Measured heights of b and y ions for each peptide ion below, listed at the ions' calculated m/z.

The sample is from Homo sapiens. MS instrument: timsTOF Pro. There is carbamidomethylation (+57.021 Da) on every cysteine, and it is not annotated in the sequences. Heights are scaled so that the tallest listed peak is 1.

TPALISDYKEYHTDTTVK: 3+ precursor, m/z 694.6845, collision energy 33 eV
270.14 : 0.51 "b3"
383.23 : 0.36 "b4"
448.28 : 0.58 "y4"
496.31 : 0.46 "b5"
547.26 : 0.38 "y9^2"
563.30 : 0.55 "y5"
611.31 : 0.72 "y10^2"
664.35 : 0.67 "y6"
692.84 : 0.35 "y11^2"
698.37 : 0.26 "b7"
793.87 : 1.00 "y13^2"
801.41 : 0.50 "y7"
850.41 : 0.73 "y14^2"
861.44 : 0.48 "b8"
906.95 : 0.45 "y15^2"
942.47 : 0.55 "y16^2"
964.47 : 0.21 "y8"
989.53 : 0.25 "b9"
1093.52 : 0.11 "y9"
1221.61 : 0.43 "y10"

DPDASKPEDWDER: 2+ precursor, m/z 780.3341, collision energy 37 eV
213.09 : 0.11 "b2"
304.16 : 0.50 "y2"
328.11 : 0.35 "b3"
399.15 : 0.41 "b4"
419.19 : 0.08 "y3"
486.18 : 0.53 "b5"
605.27 : 0.41 "y4"
614.28 : 0.27 "b6"
711.33 : 0.04 "b7"
720.29 : 0.15 "y5"
840.37 : 0.14 "b8"
849.34 : 0.06 "y6"
946.39 : 1.00 "y7"
955.40 : 0.17 "b9"
1074.49 : 0.12 "y8"
1141.48 : 0.02 "b10"
1161.52 : 0.14 "y9"
1232.55 : 0.04 "y10"
1256.51 : 0.09 "b11"
1347.58 : 0.03 "y11"
1385.55 : 0.02 "b12"

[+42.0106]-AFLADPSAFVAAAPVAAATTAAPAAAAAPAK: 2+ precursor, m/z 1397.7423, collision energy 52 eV
218.15 : 0.89 "y2"
261.12 : 0.50 "b2"
315.20 : 0.44 "y3"
374.21 : 0.56 "b3"
386.24 : 0.82 "y4"
445.24 : 0.62 "b4"
457.28 : 0.46 "y5"
528.31 : 0.67 "y6"
560.27 : 0.89 "b5"
599.35 : 0.61 "y7"
657.32 : 0.36 "b6"
670.39 : 0.45 "y8"
744.36 : 0.42 "b7"
767.44 : 0.69 "y9"
815.39 : 0.78 "b8"
838.48 : 1.00 "y10"
909.52 : 0.65 "y11"
962.46 : 0.57 "b9"
1010.56 : 0.43 "y12"
1061.53 : 0.73 "b10"
1111.61 : 0.19 "y13"
1132.57 : 0.59 "b11"
1182.65 : 0.72 "y14"
1203.60 : 0.57 "b12"
1253.68 : 0.20 "y15"
1274.64 : 0.65 "b13"
1324.72 : 0.37 "y16"
1520.84 : 0.28 "y18"
1591.88 : 0.56 "y19"
1662.92 : 0.42 "y20"
1683.87 : 0.21 "b18"

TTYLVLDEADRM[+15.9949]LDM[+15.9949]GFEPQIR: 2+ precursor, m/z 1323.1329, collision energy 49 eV
513.31 : 1.00 "y4"
578.32 : 0.53 "b5"
806.43 : 0.80 "b7"
993.48 : 0.43 "y8"
1006.51 : 0.18 "b9"
1121.54 : 0.37 "b10"
1277.64 : 0.17 "b11"
1652.78 : 0.60 "b14"

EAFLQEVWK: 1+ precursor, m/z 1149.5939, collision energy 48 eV
333.19 : 0.50 "y2"
432.26 : 1.00 "y3"
561.30 : 0.32 "y4"
589.30 : 0.48 "b5"
689.36 : 0.74 "y5"
718.34 : 0.60 "b6"
802.45 : 0.68 "y6"
817.41 : 0.47 "b7"
949.51 : 0.24 "y7"
1003.49 : 0.37 "b8"
1020.55 : 0.39 "y8"